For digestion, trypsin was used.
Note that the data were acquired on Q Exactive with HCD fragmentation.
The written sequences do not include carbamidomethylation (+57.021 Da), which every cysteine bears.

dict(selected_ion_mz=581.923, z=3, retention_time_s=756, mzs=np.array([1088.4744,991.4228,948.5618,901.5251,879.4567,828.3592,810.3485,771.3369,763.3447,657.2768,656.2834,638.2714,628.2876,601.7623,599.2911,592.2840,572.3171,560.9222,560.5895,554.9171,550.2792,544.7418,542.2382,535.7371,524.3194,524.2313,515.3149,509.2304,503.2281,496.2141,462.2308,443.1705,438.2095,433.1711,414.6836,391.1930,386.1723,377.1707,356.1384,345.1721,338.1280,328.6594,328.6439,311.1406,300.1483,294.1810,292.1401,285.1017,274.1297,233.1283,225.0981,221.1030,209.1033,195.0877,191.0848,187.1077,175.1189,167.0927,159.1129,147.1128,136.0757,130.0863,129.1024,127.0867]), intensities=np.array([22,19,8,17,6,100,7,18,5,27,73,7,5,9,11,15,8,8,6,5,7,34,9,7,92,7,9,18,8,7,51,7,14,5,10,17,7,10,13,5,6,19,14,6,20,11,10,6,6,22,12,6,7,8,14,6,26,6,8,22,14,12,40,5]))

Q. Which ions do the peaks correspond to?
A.
immonium Y	136.0757
internal-SV-28	159.1129
internal-GH-28	167.0927
y(1)	175.1189
internal-SV	187.1077
a(2)	191.0848
internal-GH	195.0877
internal-AH	209.1033
internal-HS	225.0981
b(3)-64	292.1401
y(5)(2+)	300.1483
b(6)(2+)	328.6439
y(6)(2+)	328.6594
b(3)-18	338.1280
b(3)	356.1384
b(7)(2+)	377.1707
y(7)(2+)	386.1723
y(3)	391.1930
y(8)(2+)	414.6836
internal-PYGD	433.1711
internal-HSVN	438.2095
b(4)	443.1705
y(4)	462.2308
y(9)(2+)	496.2141
y(14)(3+)	509.2304
b(5)-18	524.2313
y(10)-18(2+)	535.7371
b(5)	542.2382
y(10)(2+)	544.7418
precursor-64(3+)	560.5895
precursor-64(3+) isotope	560.9222
b(6)-64	592.2840
y(5)	599.2911
y(11)(2+)	601.7623
a(6)	628.2876
b(6)-18	638.2714
b(6)	656.2834
y(14)(2+)	763.3447
y(7)	771.3369
y(8)-18	810.3485
y(8)	828.3592
y(9)	991.4228
y(10)	1088.4744

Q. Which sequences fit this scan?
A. {"M(+15.99)AHSVNPYGDGHASER": "99%"}